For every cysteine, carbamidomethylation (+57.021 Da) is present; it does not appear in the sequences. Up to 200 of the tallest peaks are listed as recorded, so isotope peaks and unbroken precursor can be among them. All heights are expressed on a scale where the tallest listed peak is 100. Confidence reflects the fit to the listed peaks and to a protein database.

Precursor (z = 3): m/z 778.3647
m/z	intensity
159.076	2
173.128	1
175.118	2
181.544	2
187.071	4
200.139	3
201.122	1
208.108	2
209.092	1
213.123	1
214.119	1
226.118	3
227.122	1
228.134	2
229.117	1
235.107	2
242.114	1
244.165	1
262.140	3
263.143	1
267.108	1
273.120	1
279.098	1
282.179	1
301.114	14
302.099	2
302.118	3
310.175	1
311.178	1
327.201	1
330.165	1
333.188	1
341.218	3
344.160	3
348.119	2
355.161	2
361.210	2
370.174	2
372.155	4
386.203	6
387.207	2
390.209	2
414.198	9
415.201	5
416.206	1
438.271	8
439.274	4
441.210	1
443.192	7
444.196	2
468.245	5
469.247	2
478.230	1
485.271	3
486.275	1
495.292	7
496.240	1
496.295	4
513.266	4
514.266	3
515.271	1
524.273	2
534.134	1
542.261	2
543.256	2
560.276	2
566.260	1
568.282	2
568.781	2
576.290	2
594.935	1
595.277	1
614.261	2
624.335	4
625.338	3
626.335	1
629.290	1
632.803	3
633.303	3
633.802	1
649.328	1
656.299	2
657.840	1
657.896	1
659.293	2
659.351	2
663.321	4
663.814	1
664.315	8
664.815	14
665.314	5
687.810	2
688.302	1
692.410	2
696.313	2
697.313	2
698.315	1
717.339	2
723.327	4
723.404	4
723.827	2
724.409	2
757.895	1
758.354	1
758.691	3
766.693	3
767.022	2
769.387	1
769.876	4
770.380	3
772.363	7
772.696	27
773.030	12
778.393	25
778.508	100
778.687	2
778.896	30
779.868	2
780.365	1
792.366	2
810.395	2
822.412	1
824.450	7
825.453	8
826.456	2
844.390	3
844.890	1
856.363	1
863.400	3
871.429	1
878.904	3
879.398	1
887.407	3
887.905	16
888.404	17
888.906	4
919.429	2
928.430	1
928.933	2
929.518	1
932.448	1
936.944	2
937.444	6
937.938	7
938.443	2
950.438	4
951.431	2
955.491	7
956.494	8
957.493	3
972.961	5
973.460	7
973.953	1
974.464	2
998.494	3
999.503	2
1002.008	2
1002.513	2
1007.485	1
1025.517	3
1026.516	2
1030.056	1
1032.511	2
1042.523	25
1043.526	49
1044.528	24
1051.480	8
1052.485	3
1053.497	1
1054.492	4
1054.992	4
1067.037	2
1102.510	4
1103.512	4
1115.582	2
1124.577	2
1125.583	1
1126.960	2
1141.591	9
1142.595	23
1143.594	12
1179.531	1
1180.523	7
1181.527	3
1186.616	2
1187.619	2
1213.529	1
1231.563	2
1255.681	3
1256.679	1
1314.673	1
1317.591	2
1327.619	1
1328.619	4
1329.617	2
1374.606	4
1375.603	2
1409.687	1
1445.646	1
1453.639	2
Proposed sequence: QPYAVSELAGHQ(+0.98)TSAESWGTGR, probability 99%
Mods: deamidation on Q12; Molecular formula: C100H149N29O36; Monoisotopic mass: 2332.0720 Da; Precursor error: +0.1 ppm; Share of listed intensity explained: 27%; Protein match: Large ribosomal subunit protein uL4 (RPL4, P36578); Precursor neutral mass: 2332.072 Da
Fragment ions: y1+ at 175.118; y3+ at 333.188; y4+ at 390.209; y5+ at 576.290; y6+ at 663.321; y7+ at 792.366; y8+ at 863.400; y9+ at 950.438; y10+ at 1051.480; y11+ at 1180.523; y12+ at 1317.591; y12++ at 659.293; y13+ at 1374.606; y13++ at 687.810; y14+ at 1445.646; y14++ at 723.327; y16++ at 844.390; y17++ at 887.905; y18++ at 937.444; y19++ at 972.961; y20++ at 1054.492; b2+ at 226.118; y17-H2O++ at 878.904; y18-H2O++ at 928.430; y18-NH3++ at 928.933; b2-H2O+ at 208.108; b2-NH3+ at 209.092; b3-NH3+ at 372.155; b4-NH3+ at 443.192; b5-NH3+ at 542.261; b6-NH3+ at 629.290; b8-NH3+ at 871.429; b10-H2O+ at 998.494; b11-H2O++ at 568.282; b11-NH3++ at 568.781; b12-H2O++ at 632.803; b14-NH3+ at 1453.639; prec-H2O+++ at 772.363; prec-NH3+++ at 772.696; int SEL at 330.165; b4-NH3+ isotope at 444.196; b12-H2O++ isotope at 633.303; b12-H2O++ 2nd isotope at 633.802; y14++ isotope at 723.827; prec-NH3+++ isotope at 773.030; y16++ isotope at 844.890; y17-H2O++ isotope at 879.398; y17++ isotope at 888.404; y17++ 2nd isotope at 888.906; y18++ isotope at 937.938; y18++ 2nd isotope at 938.443; y19++ isotope at 973.460; b10-H2O+ isotope at 999.503; y10+ isotope at 1052.485; y10+ 2nd isotope at 1053.497; y20++ isotope at 1054.992; y11+ isotope at 1181.527; y13+ isotope at 1375.603

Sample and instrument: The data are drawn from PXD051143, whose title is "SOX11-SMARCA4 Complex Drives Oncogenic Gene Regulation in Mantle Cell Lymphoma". The sample derives from Homo sapiens. Recorded for this sample: strain: JVM2; material: nuclear protein extract; genotype: BioID2 only (control); treatment: doxycycline 0.1 ug/mL and biotin 50 uM; time: 24 h; extract: streptavidin pull-down of biotinylated proteins. Protein cleavage by trypsin. Instrument used: Orbitrap Fusion Lumos. Fragmentation used: HCD.